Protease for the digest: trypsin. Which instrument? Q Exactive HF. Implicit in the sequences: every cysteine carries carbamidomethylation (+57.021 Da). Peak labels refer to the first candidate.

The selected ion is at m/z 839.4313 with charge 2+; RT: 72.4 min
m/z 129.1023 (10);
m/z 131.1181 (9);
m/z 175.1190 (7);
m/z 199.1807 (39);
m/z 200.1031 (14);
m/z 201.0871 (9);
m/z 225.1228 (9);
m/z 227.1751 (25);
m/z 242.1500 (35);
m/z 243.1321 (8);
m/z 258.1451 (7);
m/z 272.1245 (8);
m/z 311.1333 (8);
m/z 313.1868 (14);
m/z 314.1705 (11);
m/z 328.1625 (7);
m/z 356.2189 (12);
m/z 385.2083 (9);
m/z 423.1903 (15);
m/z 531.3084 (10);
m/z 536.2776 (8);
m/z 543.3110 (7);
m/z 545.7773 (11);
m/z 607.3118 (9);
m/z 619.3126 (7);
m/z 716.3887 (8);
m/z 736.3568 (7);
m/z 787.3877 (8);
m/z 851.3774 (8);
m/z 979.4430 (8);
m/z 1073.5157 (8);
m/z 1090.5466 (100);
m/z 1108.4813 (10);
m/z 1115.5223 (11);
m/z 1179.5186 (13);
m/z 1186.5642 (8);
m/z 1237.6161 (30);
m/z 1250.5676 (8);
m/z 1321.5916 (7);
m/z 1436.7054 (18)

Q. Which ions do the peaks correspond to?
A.
175.12: y1
531.31: y4
716.39: y6
1090.55: y9
545.78: y9^2
1237.62: y10
619.31: y10^2
1436.71: y12
242.15: b2
313.19: b3
1073.52: y9-NH3
225.12: b2-NH3
200.10: int. QA
328.16: int. QAQ

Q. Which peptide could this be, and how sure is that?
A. IQAQFPNYANPMKR
Probability: 99%
Probably co-isolated: LLEAAAEQDEALM(ox)EK (2+, m/z 838.91): b2 227.18, b3 356.22, y3 423.19, y4 536.28, y5 607.31, y6 736.36, y7 851.38, y8 979.44, y9 1108.48, y10 1179.52, y12 1321.59